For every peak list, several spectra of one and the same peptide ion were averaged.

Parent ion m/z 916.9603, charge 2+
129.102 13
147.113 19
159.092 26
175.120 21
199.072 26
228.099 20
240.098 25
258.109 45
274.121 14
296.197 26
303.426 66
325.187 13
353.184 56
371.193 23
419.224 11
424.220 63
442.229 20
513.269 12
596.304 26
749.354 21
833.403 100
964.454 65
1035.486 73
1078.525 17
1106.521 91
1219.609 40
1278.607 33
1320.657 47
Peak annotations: 147.113 (y1) | 833.403 (y7) | 964.454 (y8) | 1035.486 (y9) | 1106.521 (y10) | 1219.609 (y11) | 1320.657 (y12) | 258.109 (b2) | 371.193 (b3) | 442.229 (b4) | 513.269 (b5) | 129.102 (y1-H2O) | 240.098 (b2-H2O) | 353.184 (b3-H2O) | 424.220 (b4-H2O) | 596.304 (b6-H2O) | 274.121 (internal AAM)
Rank 1: EQLAATLAAMPEMTVEK
Chance of being right: 0.99
Modifications: none | Elemental formula: C78H133N19O27S2 | Monoisotopic mass: 1831.9060 Da | Matched intensity: 72%

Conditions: In terms of species, the sample is from Escherichia coli. Method used for fragmentation: HCD.